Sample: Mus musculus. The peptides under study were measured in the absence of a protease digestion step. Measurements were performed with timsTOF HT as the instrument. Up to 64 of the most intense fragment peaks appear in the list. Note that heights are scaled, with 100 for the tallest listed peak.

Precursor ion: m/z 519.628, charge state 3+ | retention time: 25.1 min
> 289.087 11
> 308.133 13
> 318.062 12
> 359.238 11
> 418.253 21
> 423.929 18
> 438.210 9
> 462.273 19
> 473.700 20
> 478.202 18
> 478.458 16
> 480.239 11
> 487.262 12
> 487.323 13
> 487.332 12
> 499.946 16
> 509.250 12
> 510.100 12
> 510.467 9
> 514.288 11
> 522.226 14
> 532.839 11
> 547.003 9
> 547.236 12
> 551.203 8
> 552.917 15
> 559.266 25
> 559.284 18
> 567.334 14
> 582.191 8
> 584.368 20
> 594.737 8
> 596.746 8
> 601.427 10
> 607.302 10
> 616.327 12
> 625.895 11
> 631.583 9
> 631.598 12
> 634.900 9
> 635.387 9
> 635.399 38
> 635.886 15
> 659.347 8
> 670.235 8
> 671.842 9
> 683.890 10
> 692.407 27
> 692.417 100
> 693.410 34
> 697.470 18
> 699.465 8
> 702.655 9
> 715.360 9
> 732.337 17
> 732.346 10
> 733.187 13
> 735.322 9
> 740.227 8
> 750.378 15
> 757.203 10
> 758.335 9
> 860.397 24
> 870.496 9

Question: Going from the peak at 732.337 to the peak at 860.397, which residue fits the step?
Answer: The interval measures 128.060 and matches glutamine (Q), residue mass 128.059.

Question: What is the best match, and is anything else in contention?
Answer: (ac)-MDTSRVQPIKLAR
Assignment confidence: 0.99
Other contenders: none

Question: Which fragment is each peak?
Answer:
ion	m/z
y12^2	692.407
b7	860.397
y10^2	584.368
y6	697.470
b6	732.337
b5-H2O^2	308.133
y4	487.332
b2	289.087
y11-H2O^2	625.895
y3	359.238
y12-NH3^2	683.890
y11^2	634.900

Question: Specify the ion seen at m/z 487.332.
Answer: What appears at m/z 487.332 is y4, namely the last 4 residues (KLAR), charge 1+.

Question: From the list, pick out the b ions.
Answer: b2, b6 and b7.

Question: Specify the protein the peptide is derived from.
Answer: Small ribosomal subunit protein eS28 (Rps28, P62858), residues 1 to 13.

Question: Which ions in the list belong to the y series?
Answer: y3, y4, y6, y10, y11 and y12.